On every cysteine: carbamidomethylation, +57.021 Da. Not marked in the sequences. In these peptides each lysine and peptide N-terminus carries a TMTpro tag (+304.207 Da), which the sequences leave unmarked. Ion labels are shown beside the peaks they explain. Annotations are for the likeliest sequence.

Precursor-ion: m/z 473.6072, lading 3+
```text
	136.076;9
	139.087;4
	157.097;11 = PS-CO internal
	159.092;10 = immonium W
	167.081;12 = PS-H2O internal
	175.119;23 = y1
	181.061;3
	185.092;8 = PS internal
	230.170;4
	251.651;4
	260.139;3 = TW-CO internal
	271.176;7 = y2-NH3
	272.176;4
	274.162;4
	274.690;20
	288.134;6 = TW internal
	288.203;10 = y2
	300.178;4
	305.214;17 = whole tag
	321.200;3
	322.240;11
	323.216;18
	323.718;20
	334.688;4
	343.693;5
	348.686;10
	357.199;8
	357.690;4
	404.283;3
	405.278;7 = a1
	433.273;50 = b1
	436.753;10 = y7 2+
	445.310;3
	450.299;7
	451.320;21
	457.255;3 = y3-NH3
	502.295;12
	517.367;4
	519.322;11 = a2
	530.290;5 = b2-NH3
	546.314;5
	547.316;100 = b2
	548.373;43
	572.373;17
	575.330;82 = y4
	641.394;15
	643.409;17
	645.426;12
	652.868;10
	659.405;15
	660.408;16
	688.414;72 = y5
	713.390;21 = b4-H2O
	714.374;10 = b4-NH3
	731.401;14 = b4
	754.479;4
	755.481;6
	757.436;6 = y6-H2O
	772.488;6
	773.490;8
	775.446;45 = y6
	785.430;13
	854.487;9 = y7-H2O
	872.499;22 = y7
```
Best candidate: QNPSITWIR 0.99
Modifications: only the fixed ones; Mass error: -0.3 ppm; Intensity explained: 60%; Backbone bonds with an ion: 7 of 8; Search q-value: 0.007; Source protein: Neuroplastin (Nptn, P97300); Residues: 129-137; Protein's organism: Mus musculus; Precursor neutral mass: 1417.800 Da; Residues whose order the peaks leave open: T6-W7

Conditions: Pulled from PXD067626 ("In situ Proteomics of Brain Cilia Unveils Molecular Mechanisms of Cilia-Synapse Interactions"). The biological source of the sample is Mus musculus. Streptavidin bead enrichment of biotinylated proteins, on-bead trypsin digestion, TMTpro labelling, pooling, high-pH reversed-phase fractionation (6 or 12 fractions); nanoLC on Accucore C18 with FAIMS on Orbitrap Exploris 480 or Ascend, HCD MS2. Conditions of this sample: extract: streptavidin-enriched biotinylated proteins; fraction: fraction 10. Protease for the digest: trypsin. Precursor fragmentation: HCD.